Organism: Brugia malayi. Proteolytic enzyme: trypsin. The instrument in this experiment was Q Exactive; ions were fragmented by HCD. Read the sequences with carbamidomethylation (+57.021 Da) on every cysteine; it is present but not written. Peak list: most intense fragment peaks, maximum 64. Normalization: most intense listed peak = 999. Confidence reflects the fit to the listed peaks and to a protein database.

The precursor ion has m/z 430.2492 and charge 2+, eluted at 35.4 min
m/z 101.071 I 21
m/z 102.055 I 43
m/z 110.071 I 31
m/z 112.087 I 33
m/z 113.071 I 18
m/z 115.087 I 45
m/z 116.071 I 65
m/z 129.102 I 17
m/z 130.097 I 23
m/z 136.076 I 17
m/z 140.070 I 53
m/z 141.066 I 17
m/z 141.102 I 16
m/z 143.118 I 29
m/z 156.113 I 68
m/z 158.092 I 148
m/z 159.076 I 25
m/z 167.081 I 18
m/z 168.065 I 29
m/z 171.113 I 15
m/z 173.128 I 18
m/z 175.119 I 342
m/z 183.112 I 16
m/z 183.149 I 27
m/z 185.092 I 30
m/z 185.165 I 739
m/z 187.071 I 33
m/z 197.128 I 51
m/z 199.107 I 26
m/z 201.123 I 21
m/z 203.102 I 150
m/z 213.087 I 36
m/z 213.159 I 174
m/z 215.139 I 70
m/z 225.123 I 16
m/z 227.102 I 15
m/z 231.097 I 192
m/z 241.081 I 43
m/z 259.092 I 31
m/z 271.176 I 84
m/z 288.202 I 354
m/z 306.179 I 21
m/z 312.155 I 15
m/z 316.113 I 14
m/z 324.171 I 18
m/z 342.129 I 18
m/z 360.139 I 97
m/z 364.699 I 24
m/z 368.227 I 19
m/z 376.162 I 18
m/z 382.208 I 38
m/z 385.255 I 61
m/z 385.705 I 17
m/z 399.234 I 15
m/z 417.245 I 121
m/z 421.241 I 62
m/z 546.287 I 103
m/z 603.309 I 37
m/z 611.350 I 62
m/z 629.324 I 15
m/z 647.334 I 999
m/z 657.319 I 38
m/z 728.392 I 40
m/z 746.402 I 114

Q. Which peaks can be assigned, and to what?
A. y1 +R (175.12) | y2 +I (288.20) | y3 +E (417.25) | y4 +E (546.29) | y5 +T (647.33) | y5²⁺ (324.17) | y6 +V (746.40) | b2 +LV (213.16) | y1-NH3 (158.09) | y2-NH3 (271.18) | y3-H2O (399.23) | y5-H2O (629.32) | y6-H2O (728.39) | y6-H2O²⁺ (364.70) | a2 (185.17) | p-H2O²⁺ (421.24) | int VT-CO (173.13) | int VT-H2O (183.11) | int VT (201.12) | int TE-CO (203.10) | int TE-H2O (213.09) | int TE (231.10) | int EE-H2O (241.08) | int EE (259.09) | int TEE-H2O (342.13) | int TEE (360.14) | Imm-E (102.06) | Imm-R-NH3 (112.09)

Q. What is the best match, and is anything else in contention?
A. LVTEEIR, 0.99

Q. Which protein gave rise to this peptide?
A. Glycerol-3-phosphate dehydrogenase [NAD(+)] (Bm13970, A0A1I9G4K6), residues 155 to 161.

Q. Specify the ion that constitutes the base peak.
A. Ion: y5. m/z: 647.334. Corresponds to the last 5 residues (TEEIR), charge 1+.

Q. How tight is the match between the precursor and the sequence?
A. Theoretical m/z = 430.2478, thus error = +3.2 ppm.

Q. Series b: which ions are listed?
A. b2.